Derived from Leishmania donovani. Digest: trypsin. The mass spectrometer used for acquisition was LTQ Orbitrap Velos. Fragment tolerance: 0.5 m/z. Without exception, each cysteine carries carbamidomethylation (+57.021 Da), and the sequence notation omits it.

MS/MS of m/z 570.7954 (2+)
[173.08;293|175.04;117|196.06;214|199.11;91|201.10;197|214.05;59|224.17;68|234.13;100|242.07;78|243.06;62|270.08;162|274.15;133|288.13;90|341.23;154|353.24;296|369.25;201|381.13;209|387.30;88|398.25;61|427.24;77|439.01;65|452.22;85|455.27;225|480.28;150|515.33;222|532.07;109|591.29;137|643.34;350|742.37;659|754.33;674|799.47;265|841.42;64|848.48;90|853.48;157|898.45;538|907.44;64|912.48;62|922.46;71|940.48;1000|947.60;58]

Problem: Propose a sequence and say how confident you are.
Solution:
- SLSVYDLESK (high, 99%)

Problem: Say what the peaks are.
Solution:
234.13 y2
591.29 y5
754.33 y6
853.48 y7
427.24 y7 2+
940.48 y8
201.10 b2
288.13 b3
387.30 b4
907.44 b8
922.46 y8-H2O
270.08 b3-H2O
369.25 b4-H2O
173.08 a2

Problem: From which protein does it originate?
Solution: Antigen LACK (CGC20_12715, Q76LS6), residues 257 to 266; the same sequence is also encoded elsewhere (other genes: 2).